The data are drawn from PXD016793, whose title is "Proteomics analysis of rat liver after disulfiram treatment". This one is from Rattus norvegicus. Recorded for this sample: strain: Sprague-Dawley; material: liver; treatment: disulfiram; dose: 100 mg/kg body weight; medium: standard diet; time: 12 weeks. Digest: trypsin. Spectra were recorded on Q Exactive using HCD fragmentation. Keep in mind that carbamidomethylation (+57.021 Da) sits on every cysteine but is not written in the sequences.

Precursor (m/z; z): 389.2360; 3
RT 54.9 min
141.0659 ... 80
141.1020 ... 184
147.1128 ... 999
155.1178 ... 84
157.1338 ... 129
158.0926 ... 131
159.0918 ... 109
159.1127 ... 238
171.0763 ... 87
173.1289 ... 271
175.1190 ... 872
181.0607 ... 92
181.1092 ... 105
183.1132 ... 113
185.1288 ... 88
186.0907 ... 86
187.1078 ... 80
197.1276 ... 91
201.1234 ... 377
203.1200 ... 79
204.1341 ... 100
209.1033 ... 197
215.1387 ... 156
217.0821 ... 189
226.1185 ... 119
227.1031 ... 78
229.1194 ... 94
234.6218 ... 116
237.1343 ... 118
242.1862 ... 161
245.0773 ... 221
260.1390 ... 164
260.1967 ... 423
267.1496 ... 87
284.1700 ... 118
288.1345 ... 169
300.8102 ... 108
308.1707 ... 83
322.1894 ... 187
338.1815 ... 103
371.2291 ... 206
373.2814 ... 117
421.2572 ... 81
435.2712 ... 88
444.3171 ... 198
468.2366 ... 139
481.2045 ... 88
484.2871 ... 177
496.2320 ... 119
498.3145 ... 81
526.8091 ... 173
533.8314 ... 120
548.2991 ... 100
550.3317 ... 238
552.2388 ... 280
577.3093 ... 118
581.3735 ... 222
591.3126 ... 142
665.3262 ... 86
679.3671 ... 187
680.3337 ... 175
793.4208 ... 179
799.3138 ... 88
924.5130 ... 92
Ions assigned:
* 147.1128 = y1 +K
* 260.1967 = y2 +L
* 373.2814 = y3 +I
* 444.3171 = y4 +A
* 581.3735 = y5 +H
* 924.5130 = y8 +DEV
* 526.8091 = y9²⁺ +K
* 242.1862 = b2 +LK
* 793.4208 = b7
* 308.1707 = int VHA
* 322.1894 = int HAI
* 421.2572 = int VHAI
* 435.2712 = int HAIL
* 481.2045 = int DEVH
ID: LKDEVHAILK (almost certain)
Chemical formula: C53H92N14O15
Calculated mass: 1164.6867 Da
Precursor error: -0.4 ppm
Share of listed intensity explained: 29%